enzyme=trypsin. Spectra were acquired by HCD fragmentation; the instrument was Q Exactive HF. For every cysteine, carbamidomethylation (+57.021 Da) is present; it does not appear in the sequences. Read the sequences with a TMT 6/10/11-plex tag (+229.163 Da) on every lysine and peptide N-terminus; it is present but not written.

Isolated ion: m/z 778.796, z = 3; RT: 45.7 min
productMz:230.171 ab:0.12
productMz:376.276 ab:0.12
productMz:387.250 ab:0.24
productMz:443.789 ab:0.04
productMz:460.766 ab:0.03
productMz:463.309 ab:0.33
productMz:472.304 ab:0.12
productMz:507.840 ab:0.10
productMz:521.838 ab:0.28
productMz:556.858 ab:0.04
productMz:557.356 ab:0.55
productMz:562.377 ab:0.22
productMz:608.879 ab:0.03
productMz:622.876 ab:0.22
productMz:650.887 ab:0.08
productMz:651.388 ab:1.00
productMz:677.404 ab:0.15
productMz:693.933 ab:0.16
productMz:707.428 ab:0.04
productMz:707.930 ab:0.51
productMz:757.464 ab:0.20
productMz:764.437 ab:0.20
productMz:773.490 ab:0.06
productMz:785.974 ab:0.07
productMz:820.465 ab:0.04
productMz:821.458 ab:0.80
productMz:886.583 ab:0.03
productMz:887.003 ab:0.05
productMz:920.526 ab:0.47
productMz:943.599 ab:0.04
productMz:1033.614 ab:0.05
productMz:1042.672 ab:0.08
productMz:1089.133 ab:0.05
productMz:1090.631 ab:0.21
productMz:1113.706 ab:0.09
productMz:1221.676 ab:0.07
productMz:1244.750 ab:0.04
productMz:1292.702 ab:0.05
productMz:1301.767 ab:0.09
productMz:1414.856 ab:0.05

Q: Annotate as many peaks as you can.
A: 376.276 y1, 463.309 y2, 562.377 y3, 677.404 y4, 764.437 y5, 821.458 y6, 920.526 y7, 460.766 y7 2+, 1033.614 y8, 1090.631 y9, 1221.676 y10, 1292.702 y11, 773.490 b3, 387.250 b3 2+, 886.583 b4, 443.789 b4 2+, 943.599 b5, 472.304 b5 2+, 1042.672 b6, 521.838 b6 2+, 1113.706 b7, 557.356 b7 2+, 1244.750 b8, 622.876 b8 2+, 1301.767 b9, 651.388 b9 2+, 1414.856 b10, 707.930 b10 2+, 757.464 b11 2+, 785.974 b12 2+, 887.003 b14 2+, 230.171 cleaved tag

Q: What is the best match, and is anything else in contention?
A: {"KADIGVAMGIVGSDVSK": "99%"}

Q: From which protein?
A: Sodium/potassium-transporting ATPase subunit alpha-1 (Atp1a1, P06685), residues 727 to 743.

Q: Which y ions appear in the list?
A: y1, y2, y3, y4, y5, y6, y7, y8, y9, y10 and y11.

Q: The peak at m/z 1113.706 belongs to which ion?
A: The peak at m/z 1113.706 comes from b7, that is, the first 7 residues (KADIGVA), charge 1+.

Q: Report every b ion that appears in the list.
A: b3, b4, b5, b6, b7, b8, b9, b10, b11, b12 and b14.